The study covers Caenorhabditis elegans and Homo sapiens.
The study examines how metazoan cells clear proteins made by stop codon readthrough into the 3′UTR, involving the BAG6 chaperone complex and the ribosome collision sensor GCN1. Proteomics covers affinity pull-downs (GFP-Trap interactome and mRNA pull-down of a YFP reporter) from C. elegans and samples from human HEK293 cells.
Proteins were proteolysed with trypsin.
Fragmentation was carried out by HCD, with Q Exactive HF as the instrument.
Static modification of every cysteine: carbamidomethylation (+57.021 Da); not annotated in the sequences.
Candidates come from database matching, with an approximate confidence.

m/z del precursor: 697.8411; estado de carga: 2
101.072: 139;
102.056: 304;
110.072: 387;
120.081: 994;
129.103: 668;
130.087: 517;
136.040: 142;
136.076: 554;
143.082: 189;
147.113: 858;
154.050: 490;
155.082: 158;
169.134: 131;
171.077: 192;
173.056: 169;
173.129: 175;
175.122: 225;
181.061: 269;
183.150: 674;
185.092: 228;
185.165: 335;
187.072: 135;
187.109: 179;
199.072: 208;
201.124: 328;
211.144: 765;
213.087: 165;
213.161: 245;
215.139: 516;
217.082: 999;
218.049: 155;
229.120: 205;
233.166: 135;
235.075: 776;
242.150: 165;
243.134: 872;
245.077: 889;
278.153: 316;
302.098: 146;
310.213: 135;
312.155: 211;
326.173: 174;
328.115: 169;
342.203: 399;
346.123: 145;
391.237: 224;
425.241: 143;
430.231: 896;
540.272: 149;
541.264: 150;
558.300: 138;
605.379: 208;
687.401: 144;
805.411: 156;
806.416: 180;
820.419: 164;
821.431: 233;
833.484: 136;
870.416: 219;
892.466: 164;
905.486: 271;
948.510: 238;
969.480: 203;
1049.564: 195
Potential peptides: {"DETTDEVTLLMK": "99%"}
PTMs: none
Error: +2.1 ppm
Matched intensity: 29%
Backbone bonds with an ion: 8 of 11
Protein: Probable phospholipid-transporting ATPase tat-5 (tat-5, G5EBH1)
Organism: Caenorhabditis elegans
Measured neutral mass: 1393.668 Da
Explained peaks:
ion	m/z
y1	147.113
y2	278.153
y3	391.237
y5	605.379
y7	833.484
y8	948.510
y9	1049.564
b2	245.077
b3	346.123
y1-H2O	129.103
y1-NH3	130.087
y6-NH3	687.401
b3-H2O	328.115
a2	217.082
E immonium	102.056